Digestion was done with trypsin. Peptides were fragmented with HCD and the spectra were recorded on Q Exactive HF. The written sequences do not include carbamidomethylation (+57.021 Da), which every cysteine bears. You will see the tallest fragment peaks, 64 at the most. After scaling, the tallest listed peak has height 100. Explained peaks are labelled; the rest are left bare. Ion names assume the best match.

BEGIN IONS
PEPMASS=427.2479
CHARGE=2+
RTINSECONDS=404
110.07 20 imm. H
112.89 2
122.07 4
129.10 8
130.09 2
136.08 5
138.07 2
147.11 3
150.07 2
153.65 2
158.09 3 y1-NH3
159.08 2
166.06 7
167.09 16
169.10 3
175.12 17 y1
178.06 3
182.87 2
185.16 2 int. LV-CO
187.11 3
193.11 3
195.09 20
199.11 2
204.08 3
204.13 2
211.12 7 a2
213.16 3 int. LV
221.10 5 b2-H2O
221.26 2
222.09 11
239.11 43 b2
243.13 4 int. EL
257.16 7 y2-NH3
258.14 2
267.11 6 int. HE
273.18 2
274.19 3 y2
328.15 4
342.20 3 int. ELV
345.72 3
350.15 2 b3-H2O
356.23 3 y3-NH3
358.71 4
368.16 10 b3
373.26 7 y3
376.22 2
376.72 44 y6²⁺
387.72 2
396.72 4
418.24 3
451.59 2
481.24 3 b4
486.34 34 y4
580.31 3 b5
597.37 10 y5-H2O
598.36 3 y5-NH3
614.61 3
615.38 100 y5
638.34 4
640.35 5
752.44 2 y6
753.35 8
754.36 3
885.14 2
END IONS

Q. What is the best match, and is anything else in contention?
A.
- THELVVR - 99%

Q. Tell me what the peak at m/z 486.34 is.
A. mz=486.34; ion=y4; description=the last 4 residues (LVVR), charge 1+

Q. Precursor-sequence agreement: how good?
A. We calculate m/z 427.2482, so the error is -0.6 ppm.

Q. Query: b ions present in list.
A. b2, b3, b4 and b5.

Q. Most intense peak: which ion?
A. m/z 615.38, ion y5, the last 5 residues (ELVVR), charge 1+.